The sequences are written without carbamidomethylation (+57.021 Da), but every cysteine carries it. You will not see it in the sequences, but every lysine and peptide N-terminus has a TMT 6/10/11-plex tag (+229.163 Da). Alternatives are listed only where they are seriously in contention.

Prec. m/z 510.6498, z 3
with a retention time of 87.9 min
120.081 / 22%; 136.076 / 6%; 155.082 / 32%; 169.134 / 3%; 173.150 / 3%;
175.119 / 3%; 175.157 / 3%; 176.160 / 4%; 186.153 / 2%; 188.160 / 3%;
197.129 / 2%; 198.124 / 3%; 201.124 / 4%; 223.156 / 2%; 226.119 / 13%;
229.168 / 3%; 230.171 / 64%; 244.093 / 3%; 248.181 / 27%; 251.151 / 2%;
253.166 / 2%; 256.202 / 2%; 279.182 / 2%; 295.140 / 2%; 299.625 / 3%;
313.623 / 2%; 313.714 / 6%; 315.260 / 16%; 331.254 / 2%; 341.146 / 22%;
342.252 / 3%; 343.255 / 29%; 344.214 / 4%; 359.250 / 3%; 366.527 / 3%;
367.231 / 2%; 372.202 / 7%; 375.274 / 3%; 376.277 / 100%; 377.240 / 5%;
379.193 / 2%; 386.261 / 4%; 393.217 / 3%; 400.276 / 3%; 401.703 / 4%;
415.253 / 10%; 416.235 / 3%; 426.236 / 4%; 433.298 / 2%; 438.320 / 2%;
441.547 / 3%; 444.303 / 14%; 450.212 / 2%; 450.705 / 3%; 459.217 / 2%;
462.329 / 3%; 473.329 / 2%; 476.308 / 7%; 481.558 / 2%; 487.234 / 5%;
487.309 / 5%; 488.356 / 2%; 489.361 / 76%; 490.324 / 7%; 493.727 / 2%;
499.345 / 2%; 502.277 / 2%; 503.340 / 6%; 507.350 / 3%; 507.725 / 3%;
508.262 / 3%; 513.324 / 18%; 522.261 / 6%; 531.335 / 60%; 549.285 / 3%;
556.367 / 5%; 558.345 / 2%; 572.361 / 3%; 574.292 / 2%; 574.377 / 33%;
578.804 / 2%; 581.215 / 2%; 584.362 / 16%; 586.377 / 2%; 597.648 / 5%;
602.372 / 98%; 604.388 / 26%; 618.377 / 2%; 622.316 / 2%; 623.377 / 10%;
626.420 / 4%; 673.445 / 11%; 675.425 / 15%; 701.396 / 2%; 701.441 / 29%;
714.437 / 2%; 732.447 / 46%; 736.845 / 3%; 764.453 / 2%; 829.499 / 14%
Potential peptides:
* LTSAVPGADIK, 99%
Modifications: only the fixed ones
Elemental formula: C63[13C]8H122N14[15N]2O20
Calculated mass: 1528.9230 Da
Precursor error: +3.0 ppm
Bond coverage: 10 of 10
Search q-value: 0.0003
From protein: IQ motif and SEC7 domain-containing protein 1 (Iqsec1, Q8R0S2)
Position in protein: 825-835
Precursor neutral mass: 1528.928 Da
Order taken from the database: none
Assignments:
- 155.08: int(PG)
- 169.13: int(VP-CO)
- 197.13: int(VP)
- 226.12: int(PGA)
- 230.17: whole tag
- 244.09: int(GAD)
- 315.26: a1
- 341.15: int(PGAD)
- 343.26: b1
- 359.25: y1-NH3
- 376.28: y1
- 415.25: y6++
- 444.30: b2
- 489.36: y2
- 503.34: a3
- 513.32: b3-H2O
- 531.34: b3
- 574.38: a4
- 584.36: b4-H2O
- 586.38: y3-H2O
- 602.37: b4
- 604.39: y3
- 673.45: a5
- 675.43: y4
- 701.44: b5
- 714.44: y5-H2O
- 732.45: y5
- 829.50: y6

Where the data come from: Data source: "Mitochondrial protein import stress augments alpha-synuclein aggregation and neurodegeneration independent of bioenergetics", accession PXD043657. This one is from Mus musculus. Sample conditions: material: spinal cord, Triton X-100 insoluble fraction; extract: 0.5% Triton X-100 insoluble fraction. Proteins were subjected to digestion with trypsin. Which instrument? Orbitrap Fusion Lumos.